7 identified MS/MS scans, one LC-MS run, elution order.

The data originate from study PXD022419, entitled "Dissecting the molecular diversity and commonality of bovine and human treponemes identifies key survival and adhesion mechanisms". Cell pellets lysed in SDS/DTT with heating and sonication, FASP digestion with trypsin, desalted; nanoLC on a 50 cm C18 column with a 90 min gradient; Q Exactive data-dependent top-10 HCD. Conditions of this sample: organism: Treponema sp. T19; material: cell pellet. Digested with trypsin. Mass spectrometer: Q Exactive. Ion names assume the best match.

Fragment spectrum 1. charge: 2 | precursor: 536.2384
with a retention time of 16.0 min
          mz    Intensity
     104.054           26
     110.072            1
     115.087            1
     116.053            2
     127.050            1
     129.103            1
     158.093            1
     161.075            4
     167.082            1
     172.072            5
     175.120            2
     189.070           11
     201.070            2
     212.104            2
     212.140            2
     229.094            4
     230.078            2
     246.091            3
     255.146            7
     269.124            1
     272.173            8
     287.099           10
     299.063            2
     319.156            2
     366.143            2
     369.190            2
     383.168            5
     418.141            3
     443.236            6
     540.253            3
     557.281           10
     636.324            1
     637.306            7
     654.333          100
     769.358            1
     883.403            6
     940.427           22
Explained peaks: y1 at 175.120, y2 at 272.173, y4 at 443.236, y5 at 557.281, y6 at 654.333, y7 at 769.358, y9 at 883.403, y10 at 940.427, b2 at 189.070, b3 at 246.091, b5 at 418.141, y1-NH3 at 158.093, y2-NH3 at 255.146, y3-NH3 at 369.190, y5-NH3 at 540.253, y6-NH3 at 637.306, y6-NH3^2 at 319.156, a2 at 161.075, internal NG at 172.072, internal PN at 212.104, internal GGD at 230.078, internal PNG at 269.124, internal GGGD at 287.099, internal PNGN at 383.168, Imm-M at 104.054
Leading candidate: MGGGDPNGNPR
Match probability: 99%
Monoisotopic mass: 1070.4563 Da
Measured neutral mass: 1070.462 Da

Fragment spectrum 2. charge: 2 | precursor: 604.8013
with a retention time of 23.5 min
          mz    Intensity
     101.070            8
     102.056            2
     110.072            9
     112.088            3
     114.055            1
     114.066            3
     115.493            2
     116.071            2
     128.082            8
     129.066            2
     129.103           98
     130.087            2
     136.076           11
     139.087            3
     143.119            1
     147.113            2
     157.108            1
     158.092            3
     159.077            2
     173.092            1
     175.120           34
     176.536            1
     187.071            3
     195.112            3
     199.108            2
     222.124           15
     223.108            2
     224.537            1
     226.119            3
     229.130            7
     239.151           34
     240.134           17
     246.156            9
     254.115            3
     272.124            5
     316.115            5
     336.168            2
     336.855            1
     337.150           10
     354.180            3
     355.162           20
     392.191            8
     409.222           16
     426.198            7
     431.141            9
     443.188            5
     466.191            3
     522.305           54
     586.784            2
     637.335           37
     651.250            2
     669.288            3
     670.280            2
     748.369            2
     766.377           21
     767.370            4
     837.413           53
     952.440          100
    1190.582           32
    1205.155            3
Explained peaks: y1 at 175.120, y2 at 246.156, y3 at 409.222, y4 at 522.305, y5 at 637.335, y6 at 766.377, y7 at 837.413, y8 at 952.440, y1-H2O at 157.108, y1-NH3 at 158.092, y2-NH3 at 229.130, y3-NH3 at 392.191, y6-H2O at 748.369, b2-H2O at 239.151, b2-NH3 at 240.134, b3-H2O at 354.180, b3-NH3 at 355.162, b4-NH3 at 426.198, b6-H2O at 669.288, a1 at 101.070, internal DA-CO at 159.077, internal DA at 187.071, internal DAE at 316.115, internal DAED at 431.141, Imm-E at 102.056, Imm-R-NH3 at 112.088, Imm-Y at 136.076
Leading candidate: QKDAEDIYAR
Match probability: 99%
Monoisotopic mass: 1207.5833 Da
Measured neutral mass: 1207.588 Da

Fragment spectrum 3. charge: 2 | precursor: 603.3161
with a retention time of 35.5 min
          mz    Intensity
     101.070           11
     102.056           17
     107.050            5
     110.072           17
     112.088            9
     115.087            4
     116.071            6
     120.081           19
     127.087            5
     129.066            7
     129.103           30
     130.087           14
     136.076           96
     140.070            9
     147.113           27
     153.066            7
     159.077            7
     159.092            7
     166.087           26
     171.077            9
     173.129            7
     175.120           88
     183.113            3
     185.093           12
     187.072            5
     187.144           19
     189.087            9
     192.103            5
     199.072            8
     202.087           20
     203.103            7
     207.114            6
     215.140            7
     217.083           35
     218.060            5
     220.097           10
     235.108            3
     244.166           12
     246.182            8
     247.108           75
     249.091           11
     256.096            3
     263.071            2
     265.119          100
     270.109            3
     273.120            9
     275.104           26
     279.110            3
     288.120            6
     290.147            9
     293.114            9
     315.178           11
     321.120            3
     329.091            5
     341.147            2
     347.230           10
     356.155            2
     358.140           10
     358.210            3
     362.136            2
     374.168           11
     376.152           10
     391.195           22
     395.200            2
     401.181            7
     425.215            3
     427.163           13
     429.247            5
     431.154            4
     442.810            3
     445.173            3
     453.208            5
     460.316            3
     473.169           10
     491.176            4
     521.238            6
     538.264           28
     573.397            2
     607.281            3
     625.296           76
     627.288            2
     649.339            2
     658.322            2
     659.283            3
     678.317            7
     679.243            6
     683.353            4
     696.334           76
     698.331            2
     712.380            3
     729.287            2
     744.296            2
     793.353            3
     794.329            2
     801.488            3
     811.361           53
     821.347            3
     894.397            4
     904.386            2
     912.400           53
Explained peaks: y1 at 147.113, y2 at 246.182, y3 at 347.230, y4 at 460.316, y5 at 573.397, y7 at 801.488, y1-H2O at 129.103, y1-NH3 at 130.087, b3-CH4SO at 341.147, b6-NH3 at 729.287, a2 at 249.091, Imm-Q at 101.070, Imm-E at 102.056
Leading candidate: M(ox)EQNNLLTVK
Match probability: 90%
Monoisotopic mass: 1204.6122 Da
Measured neutral mass: 1204.618 Da

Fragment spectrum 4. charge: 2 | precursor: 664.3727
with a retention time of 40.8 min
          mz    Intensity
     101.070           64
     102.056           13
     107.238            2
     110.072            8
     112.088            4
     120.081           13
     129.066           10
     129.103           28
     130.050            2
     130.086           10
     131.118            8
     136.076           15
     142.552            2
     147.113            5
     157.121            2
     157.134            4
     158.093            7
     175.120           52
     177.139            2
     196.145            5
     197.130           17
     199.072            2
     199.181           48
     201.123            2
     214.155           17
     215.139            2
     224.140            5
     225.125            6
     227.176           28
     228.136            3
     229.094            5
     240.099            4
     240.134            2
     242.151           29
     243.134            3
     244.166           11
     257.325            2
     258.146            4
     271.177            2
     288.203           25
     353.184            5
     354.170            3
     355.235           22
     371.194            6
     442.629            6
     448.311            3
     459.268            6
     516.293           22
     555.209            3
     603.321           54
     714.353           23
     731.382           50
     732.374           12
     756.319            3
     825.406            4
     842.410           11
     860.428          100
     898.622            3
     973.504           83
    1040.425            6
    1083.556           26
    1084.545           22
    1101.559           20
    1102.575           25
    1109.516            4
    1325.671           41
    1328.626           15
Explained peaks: y1 at 175.120, y2 at 288.203, y4 at 459.268, y5 at 516.293, y6 at 603.321, y7 at 731.382, y8 at 860.428, y9 at 973.504, y10 at 1101.559, b2 at 227.176, b3 at 355.235, y1-NH3 at 158.093, y2-NH3 at 271.177, y7-NH3 at 714.353, y8-H2O at 842.410, y10-H2O at 1083.556, y10-NH3 at 1084.545, a2 at 199.181, internal LQ-CO at 214.155, internal LE-CO at 215.139, internal LE-H2O at 225.125, internal NI at 228.136, internal GGN at 229.094, internal LQ at 242.151, internal LE at 243.134, internal QLE-H2O at 353.184, internal QLE at 371.194, Imm-Q at 101.070, Imm-E at 102.056, Imm-R-NH3 at 112.088
Leading candidate: ILQLEQSGGNIR
Match probability: 99%
Monoisotopic mass: 1326.7256 Da
Measured neutral mass: 1326.731 Da

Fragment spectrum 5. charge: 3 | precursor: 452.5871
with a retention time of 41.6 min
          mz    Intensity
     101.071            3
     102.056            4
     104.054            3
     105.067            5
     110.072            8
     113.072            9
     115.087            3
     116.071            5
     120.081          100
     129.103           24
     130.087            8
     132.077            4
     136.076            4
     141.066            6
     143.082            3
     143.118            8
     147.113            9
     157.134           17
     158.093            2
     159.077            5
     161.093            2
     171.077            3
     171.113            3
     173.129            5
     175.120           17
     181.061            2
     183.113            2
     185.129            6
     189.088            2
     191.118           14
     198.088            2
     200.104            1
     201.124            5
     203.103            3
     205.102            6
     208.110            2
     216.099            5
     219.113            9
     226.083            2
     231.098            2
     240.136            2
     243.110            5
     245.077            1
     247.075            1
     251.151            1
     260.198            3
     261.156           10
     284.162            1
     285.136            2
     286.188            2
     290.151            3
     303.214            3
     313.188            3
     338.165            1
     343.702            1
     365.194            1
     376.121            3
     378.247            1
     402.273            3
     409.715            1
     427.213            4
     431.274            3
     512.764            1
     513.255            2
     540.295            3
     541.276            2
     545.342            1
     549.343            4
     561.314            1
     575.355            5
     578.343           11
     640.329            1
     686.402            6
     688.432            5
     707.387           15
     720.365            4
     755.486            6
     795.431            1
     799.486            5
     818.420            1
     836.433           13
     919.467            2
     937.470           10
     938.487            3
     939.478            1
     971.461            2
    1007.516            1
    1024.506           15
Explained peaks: y1 at 147.113, y2 at 260.198, y4 at 402.273, y5 at 549.343, y6 at 686.402, y6^2 at 343.702, y7 at 799.486, b2 at 159.077, b3 at 216.099, y1-H2O at 129.103, y1-NH3 at 130.087, b2-H2O at 141.066, b3-H2O at 198.088, b10-H2O at 1007.516, internal FAA at 290.151, internal HFAA at 427.213, Imm-Q at 101.071, Imm-H at 110.072, Imm-F at 120.081
Leading candidate: GTGVNQIHFAALK
Match probability: 99%
Monoisotopic mass: 1354.7357 Da
Measured neutral mass: 1354.739 Da
Probably co-isolated: FALSTEEFQKR (3+, m/z 452.57): y1 at 175.120, b2 at 219.113, y2 at 303.214, y3 at 431.274, y4 at 578.343, y5 at 707.387, y6 at 836.433, y8 at 1024.506

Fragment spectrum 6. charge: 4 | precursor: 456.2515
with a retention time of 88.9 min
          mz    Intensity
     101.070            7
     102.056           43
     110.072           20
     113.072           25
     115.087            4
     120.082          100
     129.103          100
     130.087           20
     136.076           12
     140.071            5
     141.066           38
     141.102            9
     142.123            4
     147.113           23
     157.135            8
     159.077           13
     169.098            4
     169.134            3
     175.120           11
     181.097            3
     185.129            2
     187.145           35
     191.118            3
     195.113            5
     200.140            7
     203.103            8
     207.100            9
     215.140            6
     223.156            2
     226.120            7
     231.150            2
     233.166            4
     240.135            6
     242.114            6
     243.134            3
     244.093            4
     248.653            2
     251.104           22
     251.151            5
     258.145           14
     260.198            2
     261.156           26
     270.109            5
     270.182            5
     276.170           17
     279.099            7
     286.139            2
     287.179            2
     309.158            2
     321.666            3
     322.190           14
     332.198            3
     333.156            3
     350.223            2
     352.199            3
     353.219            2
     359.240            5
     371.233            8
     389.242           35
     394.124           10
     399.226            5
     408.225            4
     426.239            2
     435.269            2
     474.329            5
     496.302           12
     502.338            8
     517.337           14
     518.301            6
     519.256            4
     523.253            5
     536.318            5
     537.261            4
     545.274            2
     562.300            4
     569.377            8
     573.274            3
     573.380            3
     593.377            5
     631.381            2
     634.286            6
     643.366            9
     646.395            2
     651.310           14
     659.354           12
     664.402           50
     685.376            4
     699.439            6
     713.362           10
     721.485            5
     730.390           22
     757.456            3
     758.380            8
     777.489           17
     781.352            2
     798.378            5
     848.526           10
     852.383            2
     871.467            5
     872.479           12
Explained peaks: y1 at 147.113, y3 at 389.242, y4 at 517.337, y5 at 664.402, y6 at 777.489, y7 at 848.526, b2 at 159.077, b10^2 at 523.253, y1-H2O at 129.103, y1-NH3 at 130.087, y2-H2O at 258.145, y3-H2O at 371.233, y5-H2O at 646.395, b2-H2O at 141.066, b3-H2O at 270.109, internal FAI at 332.198, internal NFA at 333.156, internal EPAK at 426.239, internal IFKL at 502.338, internal FKLE at 518.301, internal KENF at 519.256, Imm-E at 102.056, Imm-F at 120.082
Leading candidate: GTEPAKENFAIFKLEK
Match probability: 90%
Monoisotopic mass: 1820.9672 Da
Measured neutral mass: 1820.977 Da

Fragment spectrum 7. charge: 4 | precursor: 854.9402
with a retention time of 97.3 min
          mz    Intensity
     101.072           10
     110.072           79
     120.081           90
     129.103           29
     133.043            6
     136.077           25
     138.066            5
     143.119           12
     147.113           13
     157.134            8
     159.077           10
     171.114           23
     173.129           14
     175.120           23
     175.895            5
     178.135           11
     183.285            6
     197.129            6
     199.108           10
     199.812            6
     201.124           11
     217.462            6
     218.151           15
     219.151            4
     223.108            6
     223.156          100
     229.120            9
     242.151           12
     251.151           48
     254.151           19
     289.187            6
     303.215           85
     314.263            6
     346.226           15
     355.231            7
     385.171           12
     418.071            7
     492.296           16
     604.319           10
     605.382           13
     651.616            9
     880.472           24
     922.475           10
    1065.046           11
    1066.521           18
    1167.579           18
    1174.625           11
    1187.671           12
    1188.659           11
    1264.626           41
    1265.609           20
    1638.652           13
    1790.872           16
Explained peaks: y1 at 175.120, y2 at 303.215, y4 at 604.319, y6 at 880.472, y8 at 1066.521, y9 at 1167.579, y10 at 1264.626, b2 at 251.151, b5 at 492.296, b6 at 605.382, b3-H2O at 346.226, a2 at 223.156, internal LG-CO at 143.119, internal LG at 171.114, internal PT at 199.108, internal DI-CO at 201.124, internal DI at 229.120, internal LGA at 242.151, internal PTAD at 385.171, Imm-Q at 101.072, Imm-H at 110.072, Imm-F at 120.081, Imm-Y at 136.077
Leading candidate: HILGAILFEQTMDRDIEGIPTADYLWDKR
Match probability: 90%
Monoisotopic mass: 3415.7235 Da
Measured neutral mass: 3415.732 Da